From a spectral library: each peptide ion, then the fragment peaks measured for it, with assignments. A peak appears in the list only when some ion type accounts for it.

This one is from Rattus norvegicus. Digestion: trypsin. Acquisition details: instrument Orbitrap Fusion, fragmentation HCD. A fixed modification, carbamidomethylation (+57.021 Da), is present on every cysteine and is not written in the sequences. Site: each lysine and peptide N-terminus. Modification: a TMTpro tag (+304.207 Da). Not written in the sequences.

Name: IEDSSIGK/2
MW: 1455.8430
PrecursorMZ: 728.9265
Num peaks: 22
305.214 71 cleaved tag
390.303 38 a1
418.298 63 b1
451.319 76 y1
508.341 100 y2
519.346 4 a2
547.340 23 b2
621.424 26 y3
662.367 70 b3
708.457 25 y4
719.921 11 parent-H2O++
749.399 21 b4
795.489 51 y5
808.435 10 a5
818.421 17 b5-H2O
836.431 48 b5
910.515 18 y6
921.521 12 a6
931.504 13 b6-H2O
949.515 24 b6
1006.528 23 b7
1039.558 30 y7
Estimated probability: 0.99

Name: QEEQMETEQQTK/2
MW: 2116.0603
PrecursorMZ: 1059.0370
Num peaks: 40
240.098 9 internal EQ-H2O
258.108 6 internal EQ
305.214 52 cleaved tag
369.140 7 internal EEQ-H2O
387.150 7 internal EEQ
405.278 33 a1
433.273 88 b1
451.319 100 y1
534.320 21 a2
552.367 88 y2
562.315 56 b2
662.415 9 y3-H2O
663.362 20 a3
663.398 18 y3-NH3
680.425 43 y3
691.357 73 b3
790.471 9 y4-H2O
791.420 17 a4
791.458 16 y4-NH3
808.484 42 y4
819.415 82 b4
922.460 11 a5
937.526 23 y5
950.455 42 b5
1038.573 33 y6
1050.030 16 parent-H2O++
1050.525 25 parent-NH3++
1051.502 7 a6
1079.498 53 b6
1149.605 7 y7-H2O
1162.535 7 b7-H2O
1167.614 12 y7
1180.545 24 b7
1291.579 11 b8-H2O
1298.656 16 y8
1309.588 30 b8
1426.716 8 y9
1437.645 17 b9
1555.758 6 y10
1565.708 15 b10
Estimated probability: 0.99

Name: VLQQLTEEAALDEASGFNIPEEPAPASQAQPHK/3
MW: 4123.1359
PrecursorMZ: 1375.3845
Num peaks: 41
120.081 6 immonium F
169.097 5 internal PA
199.108 6 internal PE-CO
227.102 11 internal PE
231.097 6 internal TE
245.077 6 internal DE
259.092 6 internal EE
305.214 15 cleaved tag
316.114 6 internal DEA
319.140 5 internal GFN
337.186 4 internal PAPA
356.145 18 internal PEE
360.140 11 internal TEE
376.287 11 a1
384.188 5 internal PASQ
404.282 27 b1
406.172 6 internal SGFN
451.319 47 y1
517.366 20 b2
524.234 7 internal PEEPA
583.283 7 internal PASQAQ
588.378 13 y2
634.356 24 y9++
645.424 23 b3
685.431 100 y3
718.402 17 y11++
773.483 35 b4
796.463 7 y4-NH3
884.526 12 y5
886.566 37 b5
895.971 24 y14++
987.613 15 b6
995.557 5 y6-NH3
1099.615 8 y7
1116.655 14 b7
1245.699 15 b8
1267.704 16 y9
1316.735 13 b9
1387.773 13 b10
1435.795 12 y11
1790.932 10 y14
Estimated probability: 0.99

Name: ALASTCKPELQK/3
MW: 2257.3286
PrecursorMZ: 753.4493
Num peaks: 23
227.103 7 internal PE
305.214 84 cleaved tag
348.257 32 a1
376.252 85 b1
451.320 93 y1
468.246 7 internal PELQ
489.335 64 b2
560.373 42 b3
562.351 13 y2-NH3
579.379 30 y2
647.404 19 b4
670.896 42 b7++
692.462 27 y3
748.452 9 b5
755.948 7 y7++
783.945 20 b9++
821.505 8 y4
840.486 11 b10++
849.989 14 y9++
904.513 13 b11++
908.481 15 b6
918.557 100 y5
942.050 9 y11++
Estimated probability: 0.99

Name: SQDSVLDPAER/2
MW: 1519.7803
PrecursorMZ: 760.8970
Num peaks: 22
141.102 1 internal PA-CO
158.092 1 y1-NH3
169.097 2 internal PA
175.119 14 y1
287.135 2 y2-NH3
298.139 3 internal PAE
305.214 2 cleaved tag
358.172 2 y3-NH3
392.246 3 b1
454.240 2 y4-H2O
455.224 8 y4-NH3
472.251 100 y4
520.304 2 b2
587.278 1 y5
635.331 6 b3
704.353 1 b4-H2O
722.363 4 b4
793.436 2 a5
821.431 4 b5
886.462 6 y8
934.515 2 b6
1049.542 12 b7
Estimated probability: 0.99

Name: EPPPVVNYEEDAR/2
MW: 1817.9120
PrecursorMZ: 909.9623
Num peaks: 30
169.133 5 internal PV-CO
175.119 14 y1
197.128 3 internal PV
246.156 63 y2
294.181 4 internal PPV
305.214 21 cleaved tag
361.183 6 y3
391.233 7 internal PPPV
393.249 5 internal PPVV
406.262 36 a1
434.256 100 b1
490.225 7 y4
490.302 11 internal PPPVV
531.309 9 b2
596.285 5 y10++
604.344 3 internal PPPVVN
619.267 4 y5
644.811 24 y11++
693.337 9 y12++
782.331 4 y6
824.482 4 b5
879.345 4 y7-NH3
896.373 7 y7
995.440 9 y8
1094.508 4 y9
1191.562 19 y10
1288.615 14 y11
1367.658 3 y12-H2O
1368.641 6 y12-NH3
1385.666 77 y12
Estimated probability: 0.99